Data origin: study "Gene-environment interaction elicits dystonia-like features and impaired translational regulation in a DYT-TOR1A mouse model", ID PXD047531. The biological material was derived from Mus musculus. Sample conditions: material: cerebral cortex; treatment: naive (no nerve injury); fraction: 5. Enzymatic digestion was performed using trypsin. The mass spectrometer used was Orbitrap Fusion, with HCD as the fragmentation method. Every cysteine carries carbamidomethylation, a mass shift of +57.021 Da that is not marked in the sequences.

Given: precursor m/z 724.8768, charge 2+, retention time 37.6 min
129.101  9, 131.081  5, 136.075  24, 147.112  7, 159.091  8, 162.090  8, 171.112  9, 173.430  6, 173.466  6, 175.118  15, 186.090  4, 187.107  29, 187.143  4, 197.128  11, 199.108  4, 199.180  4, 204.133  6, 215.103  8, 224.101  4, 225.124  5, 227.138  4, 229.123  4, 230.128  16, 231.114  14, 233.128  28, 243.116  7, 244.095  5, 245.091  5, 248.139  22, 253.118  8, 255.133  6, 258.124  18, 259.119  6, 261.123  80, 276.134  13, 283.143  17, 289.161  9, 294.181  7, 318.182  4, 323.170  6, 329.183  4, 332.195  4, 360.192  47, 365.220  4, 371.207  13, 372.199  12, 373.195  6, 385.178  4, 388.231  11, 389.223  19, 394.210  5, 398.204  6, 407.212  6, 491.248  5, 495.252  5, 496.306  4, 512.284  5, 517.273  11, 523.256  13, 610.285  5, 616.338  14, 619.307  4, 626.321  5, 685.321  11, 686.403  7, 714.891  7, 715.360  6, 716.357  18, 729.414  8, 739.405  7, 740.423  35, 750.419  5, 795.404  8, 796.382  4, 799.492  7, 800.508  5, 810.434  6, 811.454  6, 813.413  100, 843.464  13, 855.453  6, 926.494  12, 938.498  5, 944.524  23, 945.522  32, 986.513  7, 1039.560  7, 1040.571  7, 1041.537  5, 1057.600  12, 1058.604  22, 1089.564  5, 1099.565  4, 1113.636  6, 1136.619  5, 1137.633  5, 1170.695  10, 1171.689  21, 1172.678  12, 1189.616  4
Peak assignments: y1 +K 147.112 | y2 +G 204.133 | y5 +AES 491.248 | y6 +Q 619.307 | y7 +P 716.357 | y8 +P 813.413 | y8^2+ 407.212 | y9 +L 926.494 | y10 +Y 1089.564 | b2 +[+42.0106]-FA 261.123 | b3 +V 360.192 | b4 +Y 523.256 | y1-18 129.101 | y2-17 187.107 | y8-18 795.404 | y8-17 796.382 | y8-18^2+ 398.204 | b2-18 243.116 | a1 162.090 | a2 233.128 | a3 332.195 | PPQ internal 323.170 | PPQA internal 394.210 | PPQAES internal 610.285 | Y immonium 136.075
Likeliest peptide: [+42.0106]-FAVYLPPQAESGK
Chance of being right: 0.85
Competing matches: none close
Calculated monoisotopic mass: 1447.7347 Da
From protein: S-formylglutathione hydrolase (Esd, Q9R0P3)
Residues: 32-44
Organism: Mus musculus
Measured neutral mass: 1447.739 Da